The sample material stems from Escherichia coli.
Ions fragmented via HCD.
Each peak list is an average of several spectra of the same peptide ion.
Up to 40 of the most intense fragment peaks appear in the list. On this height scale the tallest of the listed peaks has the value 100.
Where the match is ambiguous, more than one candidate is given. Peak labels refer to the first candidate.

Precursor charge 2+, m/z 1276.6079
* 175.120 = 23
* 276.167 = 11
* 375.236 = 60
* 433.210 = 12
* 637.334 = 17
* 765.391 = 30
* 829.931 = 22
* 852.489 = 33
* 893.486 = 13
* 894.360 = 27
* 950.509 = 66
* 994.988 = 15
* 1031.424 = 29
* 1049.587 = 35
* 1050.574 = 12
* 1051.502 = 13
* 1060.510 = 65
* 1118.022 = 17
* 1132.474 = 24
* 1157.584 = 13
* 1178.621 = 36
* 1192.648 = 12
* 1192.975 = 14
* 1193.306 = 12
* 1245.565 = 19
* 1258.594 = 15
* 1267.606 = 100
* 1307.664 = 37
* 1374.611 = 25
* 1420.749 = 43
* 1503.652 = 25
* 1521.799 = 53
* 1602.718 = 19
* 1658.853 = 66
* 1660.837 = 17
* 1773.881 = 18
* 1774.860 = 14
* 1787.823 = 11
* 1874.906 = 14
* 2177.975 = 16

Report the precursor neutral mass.
In daltons, 2551.201, from (m/z − 1.00728) × 2.

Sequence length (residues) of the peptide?
Number of residues: 22.

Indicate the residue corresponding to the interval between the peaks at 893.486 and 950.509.
Subtraction gives 57.023, which matches the residue mass of glycine (G) (57.021).

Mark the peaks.
175.120 y1 | 276.167 y2 | 375.236 y3 | 637.334 y5 | 765.391 y6 | 893.486 y7 | 950.509 y8 | 1049.587 y9 | 1178.621 y10 | 1307.664 y11 | 1420.749 y12 | 1521.799 y13 | 1658.853 y14 | 829.931 y14(2+) | 1773.881 y15 | 994.988 y17(2+) | 1060.510 y18(2+) | 1118.022 y19(2+) | 433.210 b4 | 894.360 b8 | 1031.424 b9 | 1132.474 b10 | 1245.565 b11 | 1374.611 b12 | 1503.652 b13 | 1602.718 b14 | 1787.823 b16 | 2177.975 b19 | 1051.502 y18-18(2+) | 1267.606 prec-18(2+) | 1050.574 y9 iso1 | 1774.860 y15 iso1

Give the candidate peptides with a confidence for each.
FGIDMNTDHTLEEVGKQFDVTR, 0.99

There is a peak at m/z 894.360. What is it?
The signal at m/z 894.360 corresponds to b8, namely the first 8 residues (FGIDMNTD), charge 1+.

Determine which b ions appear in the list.
b4, b8, b9, b10, b11, b12, b13, b14, b16 and b19.

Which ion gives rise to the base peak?
The peak at m/z 1267.606 comes from prec-18(2+), that is, the whole peptide after loss of water.